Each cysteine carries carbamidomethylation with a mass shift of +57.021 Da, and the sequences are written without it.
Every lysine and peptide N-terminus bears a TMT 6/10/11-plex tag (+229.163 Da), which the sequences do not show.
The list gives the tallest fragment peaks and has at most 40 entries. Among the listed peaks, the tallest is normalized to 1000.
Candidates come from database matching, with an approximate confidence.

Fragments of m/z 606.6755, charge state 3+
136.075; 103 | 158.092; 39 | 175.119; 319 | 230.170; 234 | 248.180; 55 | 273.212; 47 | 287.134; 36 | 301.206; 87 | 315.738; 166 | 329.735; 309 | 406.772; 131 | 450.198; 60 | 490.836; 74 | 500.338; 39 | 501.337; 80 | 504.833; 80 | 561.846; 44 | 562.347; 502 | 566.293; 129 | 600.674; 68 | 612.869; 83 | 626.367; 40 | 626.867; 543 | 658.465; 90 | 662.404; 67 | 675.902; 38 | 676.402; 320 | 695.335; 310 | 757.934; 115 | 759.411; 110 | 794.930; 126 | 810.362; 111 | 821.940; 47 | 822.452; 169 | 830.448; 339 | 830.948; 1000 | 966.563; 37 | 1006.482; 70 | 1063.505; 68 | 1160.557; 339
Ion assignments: 175.119 y1; 566.293 y4; 695.335 y5; 810.362 y6; 1006.482 y8; 1063.505 y9; 1160.557 y10; 759.411 y11^2; 301.206 b1; 658.465 b2; 329.735 b2^2; 406.772 b4^2; 504.833 b6^2; 562.347 b7^2; 626.867 b8^2; 676.402 b9^2; 757.934 b10^2; 822.452 b11^2; 158.092 y1-17; 287.134 y2-17; 450.198 y3-17; 273.212 a1; 600.674 prec-18^3; 136.075 imm(Y); 230.170 whole tag
Assignment: AKPGPVDEVYER
Estimated probability: 99%
Competing matches: -
Modifications: only the fixed ones | Intensity explained: 66% | Bond coverage: 10 of 11 | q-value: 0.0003 | Source protein: Alpha-keto ester reductase-like protein (CTHT_0006030, G0RYA8) | Protein positions: 216-227 | Organism: Chaetomium thermophilum | Observed mass: 1817.005 Da | Stretches of unproven order: P5-V6

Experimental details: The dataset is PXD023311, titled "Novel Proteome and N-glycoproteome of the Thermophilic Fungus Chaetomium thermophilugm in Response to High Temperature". This one is from Thermochaetoides thermophila. The sample: strain: CGMCC 3.17990; material: mycelium; medium: CCM medium; time: 3 days growth; temperature: 30, 50 and 55 °C mixed in one TMT set; fraction: 11. The proteins underwent trypsin digestion. The measurements used Q Exactive Plus as the mass spectrometer and HCD for fragmentation.